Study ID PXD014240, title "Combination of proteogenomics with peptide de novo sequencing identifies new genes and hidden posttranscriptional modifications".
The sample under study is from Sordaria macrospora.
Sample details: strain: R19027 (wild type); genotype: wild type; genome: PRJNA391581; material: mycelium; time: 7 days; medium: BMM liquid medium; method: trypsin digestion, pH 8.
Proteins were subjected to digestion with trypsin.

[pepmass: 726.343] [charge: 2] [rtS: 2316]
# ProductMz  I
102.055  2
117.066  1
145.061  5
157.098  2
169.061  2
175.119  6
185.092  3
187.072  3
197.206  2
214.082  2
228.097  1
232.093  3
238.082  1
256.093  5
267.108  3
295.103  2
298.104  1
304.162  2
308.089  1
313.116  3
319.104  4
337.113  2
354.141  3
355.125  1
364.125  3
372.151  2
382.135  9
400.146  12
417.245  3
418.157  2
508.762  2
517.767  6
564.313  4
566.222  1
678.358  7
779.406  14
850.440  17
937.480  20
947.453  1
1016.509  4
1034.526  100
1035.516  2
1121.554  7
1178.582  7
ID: EGSGSPSATNFLER (confidence 99%)
Chemical formula: C60H94N18O24
Matched intensity: 86%
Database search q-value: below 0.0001
Taxon: Sordaria macrospora
Stretches of unproven order: E1-G2
Peaks accounted for: 102.055 is a1 | 117.066 is internal GS-28 | 145.061 is internal GS | 157.098 is internal SP-28 | 169.061 is b2-18 | 175.119 is y1 | 185.092 is internal SP | 187.072 is b2 | 214.082 is internal SGS-18 | 232.093 is internal SGS | 256.093 is b3-18 | 304.162 is y2 | 313.116 is b4-18 | 400.146 is b5-18 | 417.245 is y3 | 418.157 is b5 | 508.762 is y9-18^2+ | 517.767 is y9^2+ | 564.313 is y4 | 678.358 is y5 | 779.406 is y6 | 850.440 is y7 | 937.480 is y8 | 1016.509 is y9-18 | 1034.526 is y9 | 1121.554 is y10 | 1178.582 is y11